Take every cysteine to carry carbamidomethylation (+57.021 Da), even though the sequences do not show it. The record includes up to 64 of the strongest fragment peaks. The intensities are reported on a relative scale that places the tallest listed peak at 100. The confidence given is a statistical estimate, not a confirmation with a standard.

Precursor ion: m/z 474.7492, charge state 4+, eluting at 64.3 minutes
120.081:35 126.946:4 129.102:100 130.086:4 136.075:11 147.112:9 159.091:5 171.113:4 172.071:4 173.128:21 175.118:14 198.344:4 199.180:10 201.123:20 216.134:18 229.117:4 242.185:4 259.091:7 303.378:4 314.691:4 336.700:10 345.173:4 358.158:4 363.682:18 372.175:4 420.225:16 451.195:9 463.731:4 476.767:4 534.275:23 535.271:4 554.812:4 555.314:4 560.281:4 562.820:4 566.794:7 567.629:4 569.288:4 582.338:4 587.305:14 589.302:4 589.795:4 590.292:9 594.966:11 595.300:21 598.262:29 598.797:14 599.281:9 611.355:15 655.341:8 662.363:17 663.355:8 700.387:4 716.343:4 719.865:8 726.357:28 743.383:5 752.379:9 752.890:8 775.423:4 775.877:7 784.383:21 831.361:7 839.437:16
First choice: ISKEEIEDIIKFM[Oxidation]ER (99%)
Formula: C83H138N20O28S | Calculated monoisotopic mass: 1894.9710 Da | Precursor mass error: -1.7 ppm | Backbone bonds with an ion: 13 of 14 | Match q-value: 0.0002 | Measured neutral mass: 1894.968 Da | Residues the ladder does not order: M13-E14
Matched peaks: immonium F 120.08 | a2 173.13 | y1 175.12 | b2 201.12 | internal SK 216.13 | internal DI 229.12 | internal IK 242.19 | internal EE 259.09 | internal SKE 345.17 | internal IED 358.16 | y5++ 363.68 | internal EEI 372.18 | y6++ 420.23 | y3 451.20 | y7++ 476.77 | y8++ 534.28 | b5-H2O 569.29 | b5 587.31 | y9-H2O++ 589.80 | y9-NH3++ 590.29 | y14+++ 594.97 | y14+++ isotope 595.30 | y4 598.26 | y9++ 598.80 | y10++ 655.34 | y5-CH4SO 662.36 | b6 700.39 | y11++ 719.87 | y5 726.36 | y12-NH3++ 775.88 | y12++ 784.38 | y6 839.44

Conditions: The protease here was trypsin. Acquired with HCD fragmentation.